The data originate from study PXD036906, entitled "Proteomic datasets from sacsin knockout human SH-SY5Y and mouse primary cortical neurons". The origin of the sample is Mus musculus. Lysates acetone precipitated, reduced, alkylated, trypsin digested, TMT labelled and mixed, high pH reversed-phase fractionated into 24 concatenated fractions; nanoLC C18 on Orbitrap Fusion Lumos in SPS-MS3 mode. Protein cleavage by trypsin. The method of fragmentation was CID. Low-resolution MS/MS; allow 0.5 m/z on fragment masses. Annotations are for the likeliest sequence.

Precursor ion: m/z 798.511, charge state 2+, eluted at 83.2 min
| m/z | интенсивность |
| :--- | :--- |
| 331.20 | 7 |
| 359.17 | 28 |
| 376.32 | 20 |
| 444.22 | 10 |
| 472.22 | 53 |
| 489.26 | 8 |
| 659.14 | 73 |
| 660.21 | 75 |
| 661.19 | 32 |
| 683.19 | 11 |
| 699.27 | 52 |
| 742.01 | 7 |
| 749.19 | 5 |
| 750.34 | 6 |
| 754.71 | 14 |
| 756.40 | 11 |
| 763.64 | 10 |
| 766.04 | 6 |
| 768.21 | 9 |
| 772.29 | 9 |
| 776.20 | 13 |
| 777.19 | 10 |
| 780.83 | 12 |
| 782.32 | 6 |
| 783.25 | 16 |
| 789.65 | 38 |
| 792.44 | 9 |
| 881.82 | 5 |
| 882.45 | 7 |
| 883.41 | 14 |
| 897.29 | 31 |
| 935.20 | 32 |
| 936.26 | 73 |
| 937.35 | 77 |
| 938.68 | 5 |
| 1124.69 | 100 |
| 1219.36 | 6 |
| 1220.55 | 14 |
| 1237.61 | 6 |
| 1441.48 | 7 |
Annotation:
| m/z | ion |
|---|---|
| 1124.69 | y8 |
| 472.22 | b2 |
| 699.27 | y4 |
| 789.65 | parent-H2O++ |
| 897.29 | b6 |
| 359.17 | b1 |
| 376.32 | y1 |
| 783.25 | y5-NH3 |
| 1220.55 | b9 |
| 683.19 | b4 |
| 444.22 | a2 |
| 489.26 | y2 |
| 331.20 | a1 |
| 782.32 | y5-H2O |
| 1237.61 | y9 |
Leading candidate: [TMT6plex]-EIPNLTPLIK[TMT6plex]
Probability correct: 99%
Alternative assignments: -
PTMs: a TMT 6/10/11-plex tag on the N-terminus and a TMT 6/10/11-plex tag on K10
Chemical formula: C69[13C]8H132N14[15N]2O19
Cleavages seen: 6 of 9
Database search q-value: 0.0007
Protein: Leucine-rich repeat-containing protein 4C (Lrrc4c, Q8C031)
Observed mass: 1595.007 Da
Order not shown by the fragments: P3-N4, L5-T6, P7-L8